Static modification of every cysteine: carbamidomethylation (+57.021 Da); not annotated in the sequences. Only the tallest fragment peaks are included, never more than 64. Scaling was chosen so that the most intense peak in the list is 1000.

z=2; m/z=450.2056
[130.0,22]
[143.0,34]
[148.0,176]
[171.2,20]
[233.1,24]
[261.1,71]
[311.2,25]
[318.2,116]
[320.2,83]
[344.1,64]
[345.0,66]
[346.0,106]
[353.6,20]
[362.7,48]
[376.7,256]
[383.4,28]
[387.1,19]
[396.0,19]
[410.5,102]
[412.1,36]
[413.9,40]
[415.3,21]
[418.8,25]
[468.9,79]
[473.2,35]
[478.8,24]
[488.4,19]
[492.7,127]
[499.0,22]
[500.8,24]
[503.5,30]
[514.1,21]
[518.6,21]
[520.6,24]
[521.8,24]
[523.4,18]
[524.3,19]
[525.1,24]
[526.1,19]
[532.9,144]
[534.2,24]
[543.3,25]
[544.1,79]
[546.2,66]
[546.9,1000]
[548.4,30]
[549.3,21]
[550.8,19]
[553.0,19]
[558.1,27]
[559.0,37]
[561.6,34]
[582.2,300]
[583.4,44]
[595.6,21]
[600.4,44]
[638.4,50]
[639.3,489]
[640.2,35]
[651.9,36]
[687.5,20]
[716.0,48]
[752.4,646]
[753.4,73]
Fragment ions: {"752.4": "b8", "639.3": "b7", "582.2": "b6", "376.7": "b8++", "148.0": "y1", "318.2": "y3", "320.2": "b7++", "753.4": "b8 iso1", "261.1": "y2", "412.1": "b4", "640.2": "b7 iso1"}
Assignment: HGGCGLGLE
Match confidence: high
Competing matches: none
Modified residues: only the fixed ones; Chemical formula: C36H58N12O13S; Calculated monoisotopic mass: 898.3967 Da; Bond coverage: 4 of 8; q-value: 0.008; Source protein: Probable asparagine--tRNA ligase, cytoplasmic (nrs1, O94567); Residues: 533-541; Observed mass: 898.397 Da; Order taken from the database: H1-C4, G5-L6

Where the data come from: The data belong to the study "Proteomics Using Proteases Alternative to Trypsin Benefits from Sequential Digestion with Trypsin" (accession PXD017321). The analysed material came from Schizosaccharomyces pombe OY26. Conditions of this sample: strain: oy26; material: whole cell lysate; extract: in-gel digest with GluC. Proteins were subjected to digestion with Glu-C. Peptides were fragmented with CID and the spectra were recorded on LTQ Orbitrap Elite. Fragments were measured at unit resolution, so match them within 0.5 m/z.